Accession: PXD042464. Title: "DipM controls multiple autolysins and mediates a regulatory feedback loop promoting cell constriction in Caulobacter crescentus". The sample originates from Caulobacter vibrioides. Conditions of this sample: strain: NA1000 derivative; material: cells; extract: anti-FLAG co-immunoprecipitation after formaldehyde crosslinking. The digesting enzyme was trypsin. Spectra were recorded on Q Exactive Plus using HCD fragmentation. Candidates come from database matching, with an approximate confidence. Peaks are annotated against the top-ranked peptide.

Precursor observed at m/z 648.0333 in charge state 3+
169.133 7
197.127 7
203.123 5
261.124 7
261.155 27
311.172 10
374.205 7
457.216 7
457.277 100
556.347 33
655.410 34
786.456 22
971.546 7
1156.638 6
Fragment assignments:
261.155,y2 +NK
457.277,y4 +PV
556.347,y5 +V
655.410,y6 +V
786.456,y7 +M
971.546,b9
1156.638,b11 +NA
169.133,internal VP-CO
197.127,internal VP
261.124,internal PY
311.172,internal PVN
374.205,internal PYL
Candidate: KVPYLLAADNAMVVPVNK
Confidence in the match: fairly confident
Chemical formula: C89H148N22O24S | Precursor mass error: +1.2 ppm | Backbone bonds with an ion: 6 of 17 | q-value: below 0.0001